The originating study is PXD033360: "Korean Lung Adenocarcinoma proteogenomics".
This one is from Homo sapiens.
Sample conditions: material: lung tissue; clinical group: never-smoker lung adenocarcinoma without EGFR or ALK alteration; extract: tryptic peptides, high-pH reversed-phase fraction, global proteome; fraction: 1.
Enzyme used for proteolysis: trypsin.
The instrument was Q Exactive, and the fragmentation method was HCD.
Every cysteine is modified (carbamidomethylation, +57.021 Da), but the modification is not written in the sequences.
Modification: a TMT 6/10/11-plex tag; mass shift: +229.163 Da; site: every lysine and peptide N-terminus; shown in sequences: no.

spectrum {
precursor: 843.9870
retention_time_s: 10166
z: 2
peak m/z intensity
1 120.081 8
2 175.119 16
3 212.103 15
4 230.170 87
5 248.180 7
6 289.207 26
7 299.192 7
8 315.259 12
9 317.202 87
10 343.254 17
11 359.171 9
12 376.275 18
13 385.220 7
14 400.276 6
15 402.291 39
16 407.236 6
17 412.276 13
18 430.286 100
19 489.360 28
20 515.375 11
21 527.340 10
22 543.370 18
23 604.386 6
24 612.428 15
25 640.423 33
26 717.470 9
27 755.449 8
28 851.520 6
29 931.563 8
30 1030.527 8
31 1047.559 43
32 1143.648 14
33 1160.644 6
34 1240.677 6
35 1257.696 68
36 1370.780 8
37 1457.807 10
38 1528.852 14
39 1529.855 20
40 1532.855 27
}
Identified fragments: y1 (175.119), y9 (1047.559), y10 (1160.644), y11 (1257.696), y12 (1370.780), b1 (317.202), b2 (430.286), b3 (527.340), b4 (640.423), b6 (851.520), y3-NH3 (385.220), y9-NH3 (1030.527), y11-NH3 (1240.677), b2-H2O (412.276), a1 (289.207), a2 (402.291), a4 (612.428), PN internal (212.103), PNF internal (359.171), Imm-F (120.081), tag ion (230.170)
Shortlist:
#1 SLPLPNFSSLNLR - near certain, 99%
Explained intensity: 71%
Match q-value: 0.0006
Organism: Homo sapiens
Observed mass: 1685.959 Da
Specificity: one end was not made by the enzyme